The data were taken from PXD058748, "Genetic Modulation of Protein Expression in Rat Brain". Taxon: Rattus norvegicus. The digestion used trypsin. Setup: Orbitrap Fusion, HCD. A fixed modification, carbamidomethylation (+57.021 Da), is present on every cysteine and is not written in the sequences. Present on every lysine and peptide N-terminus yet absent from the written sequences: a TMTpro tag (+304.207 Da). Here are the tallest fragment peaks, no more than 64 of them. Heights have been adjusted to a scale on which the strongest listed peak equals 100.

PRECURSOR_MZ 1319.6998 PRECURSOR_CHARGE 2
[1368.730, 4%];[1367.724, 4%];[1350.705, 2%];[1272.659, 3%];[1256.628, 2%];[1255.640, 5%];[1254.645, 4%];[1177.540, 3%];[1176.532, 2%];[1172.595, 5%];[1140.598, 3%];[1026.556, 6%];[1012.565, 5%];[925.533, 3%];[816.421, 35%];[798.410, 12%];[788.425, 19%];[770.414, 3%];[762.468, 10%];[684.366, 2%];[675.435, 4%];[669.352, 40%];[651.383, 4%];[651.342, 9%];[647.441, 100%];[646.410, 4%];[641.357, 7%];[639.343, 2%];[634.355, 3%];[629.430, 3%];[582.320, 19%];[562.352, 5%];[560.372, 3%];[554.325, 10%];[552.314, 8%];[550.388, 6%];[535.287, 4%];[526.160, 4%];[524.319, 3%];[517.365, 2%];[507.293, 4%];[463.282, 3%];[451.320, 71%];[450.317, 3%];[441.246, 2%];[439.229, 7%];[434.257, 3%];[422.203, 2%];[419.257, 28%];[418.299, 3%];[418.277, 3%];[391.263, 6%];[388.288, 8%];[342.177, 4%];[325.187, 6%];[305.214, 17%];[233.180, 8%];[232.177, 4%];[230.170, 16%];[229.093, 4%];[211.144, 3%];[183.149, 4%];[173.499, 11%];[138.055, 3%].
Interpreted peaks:
mz,ion
183.149,int PL-CO
211.144,int PL
229.093,int NN
305.214,intact tag
325.187,int PLN
342.177,int LNN
391.263,a1
419.257,b1
439.229,int PLNN
441.246,int NNLV
451.320,y1
526.160,int CSYD
550.388,y2
552.314,int PLNNL
554.325,a2
582.320,b2
629.430,y3-H2O
641.357,a3
647.441,y3
651.342,b3-H2O
651.383,int PLNNLV
669.352,b3
684.366,y9-NH3++
762.468,y4
788.425,a4
798.410,b4-H2O
816.421,b4
925.533,y5
1012.565,y6
1026.556,b6
1140.598,b7
1172.595,y7
1254.645,b8
1255.640,b8 iso1
1350.705,b9-NH3
1367.724,b9
1368.730,b9 iso1
Best candidate: NYSFPLNNLVCSYDPVK, near certain, 99%
Modified residues: only the fixed ones
Calculated monoisotopic mass: 2637.3758 Da
Mass error: +3.5 ppm
Explained intensity: 81%
Backbone bonds with an ion: 15 of 16
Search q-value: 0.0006
Protein match: Deubiquitinating protein VCPIP1 (Vcpip1, Q8CF97)
Location: 506-522
Observed mass: 2637.385 Da
Stretches of unproven order: P5-L6